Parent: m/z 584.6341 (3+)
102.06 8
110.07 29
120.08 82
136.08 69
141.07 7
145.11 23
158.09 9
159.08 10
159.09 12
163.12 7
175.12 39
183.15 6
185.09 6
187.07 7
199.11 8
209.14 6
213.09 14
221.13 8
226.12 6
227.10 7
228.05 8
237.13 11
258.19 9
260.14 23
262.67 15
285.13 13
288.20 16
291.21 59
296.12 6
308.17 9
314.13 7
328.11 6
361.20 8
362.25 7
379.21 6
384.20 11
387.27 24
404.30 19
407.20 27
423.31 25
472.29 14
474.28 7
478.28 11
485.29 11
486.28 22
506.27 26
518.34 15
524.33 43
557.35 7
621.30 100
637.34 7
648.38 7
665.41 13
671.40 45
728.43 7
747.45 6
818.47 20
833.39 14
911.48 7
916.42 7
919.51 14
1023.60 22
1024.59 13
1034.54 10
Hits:
1. (+144.10)-DFVDPDTFFHVLR | very high
Formula: C80[13C]3H118N19[15N]O22
Mass error: +0.2 ppm
Source protein: Indoleamine 2,3-dioxygenase 1 (Ido1, P28776)
Residues: 223-235
Organism: Mus musculus
Matched peaks: immonium H = 110.07, immonium F = 120.08, cleaved tag = 145.11, y(1)-NH3 = 158.09, y(1) = 175.12, internal-DP-CO = 185.09, internal-HV-CO = 209.14, internal-DP = 213.09, internal-HV = 237.13, b(1) = 260.14, y(4) 2+ = 262.67, internal-FH = 285.13, y(2) = 288.20, internal-PDT-H2O = 296.12, internal-PDT = 314.13, internal-DPD = 328.11, a(2) = 379.21, internal-FHV = 384.20, y(3) = 387.27, b(2) = 407.20, a(3) = 478.28, b(3) = 506.27, y(4) = 524.33, b(4) = 621.30, y(5) = 671.40, y(6) = 818.47, b(6) = 833.39, b(7)-H2O = 916.42, y(7) = 919.51, y(8) = 1034.54

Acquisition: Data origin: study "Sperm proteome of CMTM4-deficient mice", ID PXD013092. In terms of species, the sample is from Mus musculus. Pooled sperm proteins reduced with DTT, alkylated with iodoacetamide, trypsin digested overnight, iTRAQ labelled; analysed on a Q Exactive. Conditions of this sample: material: sperm; itraq mix: Cmtm4 knockout and wild type. The proteins underwent trypsin digestion. The spectra were recorded on Q Exactive.